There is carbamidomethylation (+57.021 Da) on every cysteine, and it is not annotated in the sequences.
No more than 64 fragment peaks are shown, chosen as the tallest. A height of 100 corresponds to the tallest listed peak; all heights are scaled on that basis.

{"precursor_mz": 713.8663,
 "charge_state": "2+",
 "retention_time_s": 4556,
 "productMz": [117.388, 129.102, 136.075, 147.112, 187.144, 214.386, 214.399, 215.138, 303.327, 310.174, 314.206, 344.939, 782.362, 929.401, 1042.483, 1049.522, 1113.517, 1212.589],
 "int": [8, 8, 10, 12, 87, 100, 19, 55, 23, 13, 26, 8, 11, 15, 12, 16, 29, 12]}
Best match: TLVAIM[Oxidation]ENYQTK, 99%
Formula: C62H103N15O21S
Error: +0.5 ppm
Explained intensity: 63%
Order not fixed by the main ion series: T1-L2, E7-T11
Annotated peaks:
y1 147.112
y6 782.362
y7 929.401
y8 1042.483
y9 1113.517
y10 1212.589
b2 215.138
b3 314.206
y1-H2O 129.102
y9-CH4SO 1049.522
a2 187.144
Imm-Y 136.075

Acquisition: organism=Nautilia sp. PV-1. Sample conditions: strain: PV-1; material: cells; genome: NZ_CP026530. The peptides result from digestion with trypsin. Recorded on Q Exactive HF.